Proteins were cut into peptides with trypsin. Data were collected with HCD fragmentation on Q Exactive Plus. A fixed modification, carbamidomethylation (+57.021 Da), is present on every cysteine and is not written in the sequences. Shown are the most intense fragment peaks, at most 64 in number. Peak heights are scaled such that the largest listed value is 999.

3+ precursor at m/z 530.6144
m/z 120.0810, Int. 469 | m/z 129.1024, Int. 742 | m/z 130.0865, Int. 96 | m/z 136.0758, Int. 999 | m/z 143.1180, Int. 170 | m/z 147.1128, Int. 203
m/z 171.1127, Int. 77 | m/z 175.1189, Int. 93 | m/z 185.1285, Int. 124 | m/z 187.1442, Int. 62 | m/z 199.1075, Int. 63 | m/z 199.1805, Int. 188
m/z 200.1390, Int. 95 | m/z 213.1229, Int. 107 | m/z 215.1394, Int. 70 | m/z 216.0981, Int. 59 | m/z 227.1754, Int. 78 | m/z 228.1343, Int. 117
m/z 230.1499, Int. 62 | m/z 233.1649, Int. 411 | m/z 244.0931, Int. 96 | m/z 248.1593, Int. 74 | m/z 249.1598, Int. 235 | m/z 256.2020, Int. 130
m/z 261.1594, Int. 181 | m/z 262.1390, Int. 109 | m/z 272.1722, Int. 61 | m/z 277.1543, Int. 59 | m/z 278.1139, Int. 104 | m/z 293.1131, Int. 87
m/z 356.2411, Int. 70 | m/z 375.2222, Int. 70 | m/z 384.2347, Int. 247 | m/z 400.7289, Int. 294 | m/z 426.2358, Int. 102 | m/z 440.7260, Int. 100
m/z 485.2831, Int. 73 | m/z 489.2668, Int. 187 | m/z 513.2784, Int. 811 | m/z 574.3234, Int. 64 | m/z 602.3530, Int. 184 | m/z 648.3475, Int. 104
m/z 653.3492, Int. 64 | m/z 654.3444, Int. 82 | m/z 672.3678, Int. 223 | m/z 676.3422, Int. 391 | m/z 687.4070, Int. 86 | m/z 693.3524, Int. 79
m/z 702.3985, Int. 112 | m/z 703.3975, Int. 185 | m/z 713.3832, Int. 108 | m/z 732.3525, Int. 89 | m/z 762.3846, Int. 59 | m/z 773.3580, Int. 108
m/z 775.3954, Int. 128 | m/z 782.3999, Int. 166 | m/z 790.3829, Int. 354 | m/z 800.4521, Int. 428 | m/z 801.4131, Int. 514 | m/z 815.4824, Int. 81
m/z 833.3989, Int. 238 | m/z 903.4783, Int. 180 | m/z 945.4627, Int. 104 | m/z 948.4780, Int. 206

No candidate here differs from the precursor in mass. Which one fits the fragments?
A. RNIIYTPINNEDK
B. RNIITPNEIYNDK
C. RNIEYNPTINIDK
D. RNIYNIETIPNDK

RNIEYNPTINIDK, choice C. b and y ions with a match: 5 for A, 4 for B, 12 for C and 4 for D.

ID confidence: 99%
Fragment assignments:
147.1128 y1 +K
262.1390 y2 +D
375.2222 y3 +I
489.2668 y4 +N
602.3530 y5 +I
703.3975 y6 +T
800.4521 y7 +P
400.7289 y7++
384.2347 b3 +RNI
513.2784 b4 +E
676.3422 b5 +Y
790.3829 b6 +N
129.1024 y1-H2O
130.0865 y1-NH3
773.3580 b6-NH3
356.2411 a3
485.2831 a4
648.3475 a5
762.3846 a6
171.1127 int PT-CO
187.1442 int TI-CO
199.1075 int PT
200.1390 int NI-CO
215.1394 int TI
228.1343 int NI
278.1139 int YN
293.1131 int EY
426.2358 int NPTI
654.3444 int PTINID
136.0758 Y immonium